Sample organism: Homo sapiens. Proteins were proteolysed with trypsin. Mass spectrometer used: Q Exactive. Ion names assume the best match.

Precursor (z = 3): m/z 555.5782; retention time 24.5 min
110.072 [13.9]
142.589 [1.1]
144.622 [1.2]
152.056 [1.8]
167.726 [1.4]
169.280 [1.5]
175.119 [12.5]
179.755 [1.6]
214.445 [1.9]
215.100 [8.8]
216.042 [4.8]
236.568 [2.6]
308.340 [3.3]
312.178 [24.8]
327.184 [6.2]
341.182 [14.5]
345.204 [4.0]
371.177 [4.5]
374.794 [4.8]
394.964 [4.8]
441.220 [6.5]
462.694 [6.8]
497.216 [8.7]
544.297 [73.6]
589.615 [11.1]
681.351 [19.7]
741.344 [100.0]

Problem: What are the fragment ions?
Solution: y1 at 175.119, y2 at 312.178, y3 at 441.220, y6 at 741.344, y6 2+ at 371.177, b3 at 544.297, b4 at 681.351, b4 2+ at 341.182, b5 2+ at 462.694, immonium H at 110.072, immonium Y(ph) at 216.042

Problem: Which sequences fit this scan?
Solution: (+229.16)-DAQHY(+79.97)GGWEHR (99%)

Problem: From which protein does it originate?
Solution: Neutral alpha-glucosidase AB (GANAB, Q14697), residues 559 to 569.

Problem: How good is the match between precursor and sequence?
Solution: The calculated value is m/z 555.5771, and the resulting error is +1.9 ppm.

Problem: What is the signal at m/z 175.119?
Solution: At m/z 175.119 the ion is y1, which denotes the last residue (R), charge 1+.

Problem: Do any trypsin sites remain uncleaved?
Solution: Missed cleavages: none.